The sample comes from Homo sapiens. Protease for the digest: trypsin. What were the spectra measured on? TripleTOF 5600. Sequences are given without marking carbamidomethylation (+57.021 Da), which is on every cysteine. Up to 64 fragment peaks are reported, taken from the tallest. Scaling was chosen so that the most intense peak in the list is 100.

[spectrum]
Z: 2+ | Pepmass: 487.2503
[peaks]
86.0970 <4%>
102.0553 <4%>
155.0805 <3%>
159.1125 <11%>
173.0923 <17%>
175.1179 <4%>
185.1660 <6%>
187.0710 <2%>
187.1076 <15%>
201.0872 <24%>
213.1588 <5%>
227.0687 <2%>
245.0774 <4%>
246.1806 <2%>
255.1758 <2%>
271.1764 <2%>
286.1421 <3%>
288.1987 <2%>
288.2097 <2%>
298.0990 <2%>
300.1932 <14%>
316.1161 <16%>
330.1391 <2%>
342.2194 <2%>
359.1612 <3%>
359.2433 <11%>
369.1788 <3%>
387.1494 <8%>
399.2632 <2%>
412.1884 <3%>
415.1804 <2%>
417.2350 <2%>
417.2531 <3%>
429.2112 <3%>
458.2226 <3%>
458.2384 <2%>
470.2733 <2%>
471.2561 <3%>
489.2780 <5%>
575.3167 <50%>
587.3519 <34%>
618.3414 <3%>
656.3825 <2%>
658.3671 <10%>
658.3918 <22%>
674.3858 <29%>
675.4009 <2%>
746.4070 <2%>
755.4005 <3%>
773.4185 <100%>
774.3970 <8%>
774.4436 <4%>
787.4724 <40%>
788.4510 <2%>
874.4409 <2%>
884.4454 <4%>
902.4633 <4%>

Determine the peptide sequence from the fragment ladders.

For precursor m/z 487.2503 and charge 2+: neutral mass 972.486 Da.

Reading from the C-terminal end, the y series starts at water plus a proton (19.018):
y1 175.1179: +156.1001 = R
y2 288.1987: +113.0808 = L/I
y3 359.2433: +71.0446 = A
y5 587.3519: +228.1086 = a mass that would fit D + L/I, or E + V, or M + P
y6 658.3918: +71.0399 = A
y7 773.4185: +115.0267 = D
y8 902.4633: +129.0448 = E
Final y -> MH+: 71.03 = A

b ladder (N-terminus first), start = proton (1.007):
b2 201.0872: +200.0799 = a mass that would fit A + E
b3 316.1161: +115.0289 = D
b4 387.1494: +71.0333 = A

That gives AEDA[228.1086]ALR; these steps do not settle the rest. Any L could be I.

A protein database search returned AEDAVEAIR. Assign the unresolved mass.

228.1086 = VE (calculated 228.111)
Whole peptide: calculated 972.488 Da, measured 972.486.

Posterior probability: 0.99
What each peak is: 86.0970 = imm. L/I, 102.0553 = imm. E, 173.0923 = a2, 175.1179 = y1, 187.0710 = int. DA, 201.0872 = b2, 227.0687 = int. ED-H2O, 245.0774 = int. ED, 271.1764 = y2-NH3, 286.1421 = int. DAV, 288.1987 = y2, 298.0990 = b3-H2O, 316.1161 = b3, 342.2194 = y3-NH3, 359.2433 = y3, 387.1494 = b4, 415.1804 = int. EDAV, 470.2733 = y4-H2O, 471.2561 = y4-NH3, 587.3519 = y5, 658.3918 = y6, 755.4005 = y7-H2O, 773.4185 = y7, 884.4454 = y8-H2O, 902.4633 = y8